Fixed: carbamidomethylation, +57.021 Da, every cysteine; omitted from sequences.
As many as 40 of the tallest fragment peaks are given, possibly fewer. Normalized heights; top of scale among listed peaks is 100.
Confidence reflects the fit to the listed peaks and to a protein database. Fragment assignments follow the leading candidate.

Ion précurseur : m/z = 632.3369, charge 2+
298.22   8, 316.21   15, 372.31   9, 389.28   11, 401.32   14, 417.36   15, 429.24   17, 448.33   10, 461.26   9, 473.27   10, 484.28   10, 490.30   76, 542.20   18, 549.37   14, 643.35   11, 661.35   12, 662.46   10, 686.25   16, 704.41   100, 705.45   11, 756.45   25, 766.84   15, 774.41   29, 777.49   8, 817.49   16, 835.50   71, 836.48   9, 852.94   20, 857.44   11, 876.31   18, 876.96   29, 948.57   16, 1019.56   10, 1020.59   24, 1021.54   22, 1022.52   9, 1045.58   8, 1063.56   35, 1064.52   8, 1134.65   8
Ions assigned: y3 at 389.28, y4 at 490.30, y6 at 704.41, y7 at 835.50, y8 at 948.57, y9 at 1063.56, b3 at 316.21, b4 at 429.24, b6 at 661.35, b7 at 774.41, y3-NH3 at 372.31, y4-NH3 at 473.27, y7-H2O at 817.49, y9-H2O at 1045.58, b3-H2O at 298.22, b5-H2O at 542.20, b6-H2O at 643.35, b7-H2O at 756.45, b8-H2O at 857.44, a4 at 401.32, y6 iso1 at 705.45, y7 iso1 at 836.48, y9 iso1 at 1064.52
Top hit: VTDLMTLTQNK (confidence 99%)
PTMs: none | Elemental formula: C53H94N14O19S | Intensity explained: 69% | Organism: Bdellovibrio bacteriovorus | Order not fixed by the main ion series: V1-T2, Q9-K11

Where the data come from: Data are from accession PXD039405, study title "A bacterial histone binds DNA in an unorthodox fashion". Sample details: organism: Bdellovibrio bacteriovorus; material: cells; extract: sucrose gradient top fraction (soluble cytosolic proteins); method: LTQ Orbitrap Velos, CID, 120 min stepped gradient. Peptides were generated by digestion with trypsin. MS2 fragmentation method: CID. Fragment masses are of low resolution, good to about 0.5 m/z.